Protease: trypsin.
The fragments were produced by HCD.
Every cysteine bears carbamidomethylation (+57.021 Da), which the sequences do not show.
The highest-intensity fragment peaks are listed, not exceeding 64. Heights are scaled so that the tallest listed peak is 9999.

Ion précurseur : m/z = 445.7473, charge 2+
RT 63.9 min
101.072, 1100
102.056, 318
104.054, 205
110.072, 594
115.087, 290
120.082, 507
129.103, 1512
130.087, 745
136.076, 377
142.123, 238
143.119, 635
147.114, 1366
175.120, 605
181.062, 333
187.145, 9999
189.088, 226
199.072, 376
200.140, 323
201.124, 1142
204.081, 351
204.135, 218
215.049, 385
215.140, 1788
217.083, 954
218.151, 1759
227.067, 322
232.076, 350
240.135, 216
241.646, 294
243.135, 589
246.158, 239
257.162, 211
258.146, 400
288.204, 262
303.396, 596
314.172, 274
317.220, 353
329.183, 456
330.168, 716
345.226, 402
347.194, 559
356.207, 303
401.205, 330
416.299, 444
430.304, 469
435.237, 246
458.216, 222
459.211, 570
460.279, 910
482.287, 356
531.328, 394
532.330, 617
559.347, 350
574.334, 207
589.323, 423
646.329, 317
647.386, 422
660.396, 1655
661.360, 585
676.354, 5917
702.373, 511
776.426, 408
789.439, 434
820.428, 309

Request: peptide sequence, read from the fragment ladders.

The 2+ precursor at m/z 445.7473 corresponds to a neutral mass of 889.480 Da.

y series, C-terminal end first, starting from the mass of water plus a proton (19.018):
y1 147.114: +128.096 = K
y2 218.151: +71.037 = A
y3 347.194: +129.043 = E
y4 460.279: +113.085 = L/I
y5 589.323: +129.044 = E
y6 676.354: +87.031 = S
y7 789.439: +113.085 = L/I
Beyond the last y ion, up to the whole peptide (MH+): 101.05 = T

Spectrum assigned to TLSELEAK (calc. 889.476 Da). These steps cannot tell L from I.

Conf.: very high, 99%
Peak labels: 102.056 imm(E), 129.103 y1-H2O, 130.087 y1-NH3, 147.114 y1, 187.145 a2, 189.088 SE-CO internal, 199.072 SE-H2O internal, 200.140 y2-H2O, 201.124 y2-NH3, 215.140 b2, 217.083 SE internal, 218.151 y2, 243.135 EL internal, 314.172 LEA internal, 329.183 y3-H2O, 330.168 y3-NH3, 347.194 y3, 459.211 SELE internal, 460.279 y4, 589.323 y5, 676.354 y6, 789.439 y7
Another precursor seems to contribute: ACTELGIK (2+), giving 232.076 b2, 317.220 y3, 430.304 y4, 559.347 y5, 660.396 y6, 820.428 y7